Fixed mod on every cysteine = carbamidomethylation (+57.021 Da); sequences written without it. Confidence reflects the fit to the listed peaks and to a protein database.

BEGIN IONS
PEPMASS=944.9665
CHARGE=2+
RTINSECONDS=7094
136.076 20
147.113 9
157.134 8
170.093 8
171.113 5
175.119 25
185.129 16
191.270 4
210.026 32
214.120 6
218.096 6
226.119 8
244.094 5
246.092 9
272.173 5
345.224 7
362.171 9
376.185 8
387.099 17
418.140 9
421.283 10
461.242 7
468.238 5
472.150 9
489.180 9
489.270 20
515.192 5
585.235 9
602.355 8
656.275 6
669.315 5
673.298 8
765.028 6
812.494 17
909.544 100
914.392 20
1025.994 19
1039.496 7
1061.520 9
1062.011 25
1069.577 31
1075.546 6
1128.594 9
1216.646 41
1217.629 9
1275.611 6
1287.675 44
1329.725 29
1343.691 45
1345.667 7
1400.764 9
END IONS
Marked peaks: {"147.113": "y1", "157.134": "internal AL-CO", "185.129": "internal AL", "218.096": "a2", "244.094": "internal GDA", "246.092": "b2", "376.185": "y3", "418.140": "b4", "421.283": "internal PPLI", "472.150": "b5-NH3", "489.180": "b5", "489.270": "y4", "585.235": "b6-NH3", "602.355": "y5", "656.275": "b7-NH3", "673.298": "b7", "812.494": "y7", "909.544": "y8", "1069.577": "y9", "1216.646": "y10", "1287.675": "y11", "1400.764": "y12"}
Putative IDs:
1. NMGDALAFCPPLIINDK | very high
Precursor error: -2.0 ppm | Cleavages seen: 12 of 16 | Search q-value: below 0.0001 | Observed mass: 1887.918 Da

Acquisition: The protein sample was treated with trypsin for digestion. Run on Q Exactive.